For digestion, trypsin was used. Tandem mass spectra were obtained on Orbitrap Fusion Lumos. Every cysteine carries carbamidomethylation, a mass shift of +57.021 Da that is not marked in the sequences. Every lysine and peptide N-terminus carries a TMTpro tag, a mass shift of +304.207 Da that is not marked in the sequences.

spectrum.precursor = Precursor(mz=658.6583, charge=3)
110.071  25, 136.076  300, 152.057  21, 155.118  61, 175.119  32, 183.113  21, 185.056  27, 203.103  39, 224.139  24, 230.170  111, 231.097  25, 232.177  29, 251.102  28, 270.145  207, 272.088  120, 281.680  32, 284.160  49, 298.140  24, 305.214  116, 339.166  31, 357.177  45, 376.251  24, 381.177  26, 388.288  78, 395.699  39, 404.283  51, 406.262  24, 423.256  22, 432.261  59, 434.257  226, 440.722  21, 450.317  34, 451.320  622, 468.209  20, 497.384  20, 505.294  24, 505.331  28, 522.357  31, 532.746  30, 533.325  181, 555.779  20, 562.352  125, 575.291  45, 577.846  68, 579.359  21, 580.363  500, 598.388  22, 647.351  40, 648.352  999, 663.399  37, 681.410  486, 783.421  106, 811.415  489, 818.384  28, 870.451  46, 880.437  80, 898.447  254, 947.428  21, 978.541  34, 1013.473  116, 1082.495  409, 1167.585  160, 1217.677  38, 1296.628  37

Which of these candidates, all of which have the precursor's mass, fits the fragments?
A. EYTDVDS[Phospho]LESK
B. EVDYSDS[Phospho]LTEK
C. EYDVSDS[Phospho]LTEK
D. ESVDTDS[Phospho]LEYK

The answer is B. Matched ions (b and y): 2 for A, 9 for B, 7 for C and 2 for D.

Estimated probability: 0.99
Matched peaks: 136.076 = imm Y, 203.103 = int TE-CO, 231.097 = int TE, 251.102 = int YS, 281.680 = y2-H2O^2, 305.214 = cleaved tag, 406.262 = a1, 432.261 = y5-H3PO4^2, 434.257 = b1, 451.320 = y1, 505.331 = a2, 533.325 = b2, 562.352 = y2-H2O, 580.363 = y2, 648.352 = b3, 663.399 = y3-H2O, 681.410 = y3, 783.421 = a4, 811.415 = b4, 870.451 = a5, 880.437 = b5-H2O, 898.447 = b5, 978.541 = y6-H3PO4, 1013.473 = b6, 1082.495 = b7-H3PO4, 1296.628 = b9-H3PO4